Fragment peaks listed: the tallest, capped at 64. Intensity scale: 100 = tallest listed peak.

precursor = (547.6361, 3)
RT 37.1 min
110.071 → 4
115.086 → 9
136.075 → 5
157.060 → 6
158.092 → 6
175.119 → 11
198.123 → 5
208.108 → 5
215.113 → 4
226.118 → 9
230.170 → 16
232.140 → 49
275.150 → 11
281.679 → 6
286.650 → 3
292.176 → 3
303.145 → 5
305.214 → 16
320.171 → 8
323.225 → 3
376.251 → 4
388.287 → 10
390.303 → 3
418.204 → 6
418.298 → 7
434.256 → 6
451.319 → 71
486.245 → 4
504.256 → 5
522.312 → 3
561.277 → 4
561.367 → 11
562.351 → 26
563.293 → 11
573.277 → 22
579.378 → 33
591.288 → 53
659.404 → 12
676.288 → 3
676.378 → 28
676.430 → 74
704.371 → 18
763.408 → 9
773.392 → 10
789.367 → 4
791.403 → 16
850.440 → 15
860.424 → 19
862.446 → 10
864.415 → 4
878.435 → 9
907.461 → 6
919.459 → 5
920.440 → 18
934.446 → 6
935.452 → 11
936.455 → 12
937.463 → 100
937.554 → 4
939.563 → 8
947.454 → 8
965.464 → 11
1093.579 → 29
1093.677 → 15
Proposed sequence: RYPSSISSSPQK[TMTpro] - 99%
PTMs: a TMTpro tag on K12 | Chemical formula: C65[13C]7H118N18[15N]2O23 | Share of listed intensity explained: 56%
Fragment assignments:
- 136.075: immonium Y
- 198.123: int. PQ-CO
- 226.118: int. PQ
- 281.679: y(2)-NH3^2
- 292.176: a(2)
- 303.145: b(2)-NH3
- 305.214: cleaved tag
- 320.171: b(2)
- 451.319: y(1)
- 486.245: b(4)-H2O
- 504.256: b(4)
- 561.367: y(2)-H2O
- 562.351: y(2)-NH3
- 563.293: a(5)
- 573.277: b(5)-H2O
- 579.378: y(2)
- 591.288: b(5)
- 659.404: y(3)-NH3
- 676.378: a(6)
- 676.430: y(3)
- 704.371: b(6)
- 763.408: a(7)
- 773.392: b(7)-H2O
- 791.403: b(7)
- 850.440: a(8)
- 860.424: b(8)-H2O
- 878.435: b(8)
- 947.454: b(9)-H2O
- 965.464: b(9)

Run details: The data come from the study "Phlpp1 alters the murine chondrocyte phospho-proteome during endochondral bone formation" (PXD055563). Biological source: Mus musculus. Recorded for this sample: material: chondrocytes; extract: total protein (unenriched); fraction: 09. The protease here was trypsin. Mass spectrometer: Orbitrap Fusion Lumos.